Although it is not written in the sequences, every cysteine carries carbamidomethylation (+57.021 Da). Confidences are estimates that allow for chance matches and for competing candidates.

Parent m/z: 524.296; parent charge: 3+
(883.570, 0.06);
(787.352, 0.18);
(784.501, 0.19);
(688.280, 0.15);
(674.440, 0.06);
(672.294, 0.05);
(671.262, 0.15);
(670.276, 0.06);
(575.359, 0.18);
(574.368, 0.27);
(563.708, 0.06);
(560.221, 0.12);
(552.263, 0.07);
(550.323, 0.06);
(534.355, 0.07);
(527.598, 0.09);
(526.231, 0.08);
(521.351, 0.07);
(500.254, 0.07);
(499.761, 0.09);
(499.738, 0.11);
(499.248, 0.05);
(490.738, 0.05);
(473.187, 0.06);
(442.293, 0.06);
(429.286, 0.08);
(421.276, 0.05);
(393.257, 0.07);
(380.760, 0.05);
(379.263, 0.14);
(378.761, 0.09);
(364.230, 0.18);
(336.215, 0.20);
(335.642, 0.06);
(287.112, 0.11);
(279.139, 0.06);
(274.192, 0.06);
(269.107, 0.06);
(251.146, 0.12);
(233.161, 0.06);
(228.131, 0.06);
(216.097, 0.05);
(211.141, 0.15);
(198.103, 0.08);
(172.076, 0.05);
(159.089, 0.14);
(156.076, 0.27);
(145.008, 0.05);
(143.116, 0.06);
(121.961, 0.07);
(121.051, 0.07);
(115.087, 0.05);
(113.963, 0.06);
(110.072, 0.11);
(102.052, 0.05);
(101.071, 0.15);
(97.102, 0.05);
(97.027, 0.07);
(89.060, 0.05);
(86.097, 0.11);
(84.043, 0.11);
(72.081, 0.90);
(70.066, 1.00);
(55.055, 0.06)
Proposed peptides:
* LHLPLPLVQSWMH (prob. 0.90)
Modifications: none | Molecular formula: C75H115N19O16S | Calculated mass: 1569.8490 Da | Intensity explained: 68% | Cleavages seen: 10 of 12 | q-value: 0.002 | Measured neutral mass: 1569.866 Da | Residues whose order the peaks leave open: L1-H2, P4-L5
Peak identities: 70.066 is imm P, 72.081 is imm V, 84.043 is imm Q-NH3, 86.097 is imm L/I, 101.071 is imm Q, 110.072 is imm H, 156.076 is y_1, 159.089 is imm W, 211.141 is int(LP), 216.097 is int(QS), 228.131 is int(VQ), 251.146 is b_2, 269.107 is y_2-H2O, 287.112 is y_2, 335.642 is y_5-H2O++, 336.215 is b_6++, 364.230 is b_3, 421.276 is int(LPLP), 442.293 is b_8++, 473.187 is y_3, 490.738 is y_8-NH3++, 499.248 is y_8++, 560.221 is y_4, 574.368 is b_5, 670.276 is y_5-H2O, 671.262 is y_5-NH3, 688.280 is y_5, 784.501 is b_7, 787.352 is y_6, 883.570 is b_8

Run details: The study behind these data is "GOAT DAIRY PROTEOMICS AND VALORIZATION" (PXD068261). Taxonomy: Capra hircus. Recorded for this sample: strain: Murciano-Granadina; material: mature milk whey; time: full lactation; method: reversed-phase LC-MS/MS, positive mode, Q-TOF. Enzymatic digestion was performed using trypsin.